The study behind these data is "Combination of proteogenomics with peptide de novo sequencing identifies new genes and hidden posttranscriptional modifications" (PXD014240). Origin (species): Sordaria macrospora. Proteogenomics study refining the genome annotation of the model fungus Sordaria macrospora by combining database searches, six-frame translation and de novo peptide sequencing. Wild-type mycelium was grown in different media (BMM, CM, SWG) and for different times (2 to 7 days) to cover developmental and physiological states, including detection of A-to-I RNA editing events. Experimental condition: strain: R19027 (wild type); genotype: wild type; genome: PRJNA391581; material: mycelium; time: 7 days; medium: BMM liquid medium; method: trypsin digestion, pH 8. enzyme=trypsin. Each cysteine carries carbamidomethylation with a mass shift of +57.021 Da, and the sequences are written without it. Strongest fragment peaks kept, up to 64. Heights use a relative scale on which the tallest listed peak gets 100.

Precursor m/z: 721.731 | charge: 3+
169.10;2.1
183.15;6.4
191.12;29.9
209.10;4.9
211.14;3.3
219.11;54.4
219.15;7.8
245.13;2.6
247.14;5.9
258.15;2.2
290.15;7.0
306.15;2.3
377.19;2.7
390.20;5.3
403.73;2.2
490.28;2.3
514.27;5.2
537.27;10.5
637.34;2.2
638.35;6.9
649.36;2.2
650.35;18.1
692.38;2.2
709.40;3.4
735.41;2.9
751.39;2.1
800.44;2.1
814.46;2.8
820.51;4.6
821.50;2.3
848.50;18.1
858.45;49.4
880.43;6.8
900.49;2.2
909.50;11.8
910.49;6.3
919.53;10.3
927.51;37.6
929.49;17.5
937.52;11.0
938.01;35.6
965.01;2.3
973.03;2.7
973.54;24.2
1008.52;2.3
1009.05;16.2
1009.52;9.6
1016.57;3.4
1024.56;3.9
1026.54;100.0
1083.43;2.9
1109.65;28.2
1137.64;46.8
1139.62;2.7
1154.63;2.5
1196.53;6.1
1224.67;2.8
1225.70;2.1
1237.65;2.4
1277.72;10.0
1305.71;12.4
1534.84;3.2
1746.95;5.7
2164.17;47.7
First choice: FAAPSRPLSPLPAHALFNEK
Match confidence: 0.99
Modifications: none; Calculated mass: 2162.1637 Da; Intensity explained: 63%; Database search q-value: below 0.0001; Neutral mass: 2162.171 Da; Order not shown by the fragments: F1-A2, P4-S9, H14-A15, N18-K20
Interpreted peaks:
int. AP 169.10
int. PL-CO 183.15
a2+ 191.12
int. AH 209.10
int. PL 211.14
b2+ 219.11
y2-H2O+ 258.15
b3+ 290.15
int. PAH 306.15
int. PAHA 377.19
y3+ 390.20
int. PAHAL 490.28
y4+ 537.27
int. PAHALF 637.34
y5+ 650.35
y7+ 858.45
b9-H2O+ 909.50
b9-NH3+ 910.49
b9+ 927.51
y8+ 929.49
y17++ 937.52
y18++ 973.03
y9-H2O+ 1008.52
b10+ 1024.56
y9+ 1026.54
a11+ 1109.65
b11+ 1137.64
y10+ 1139.62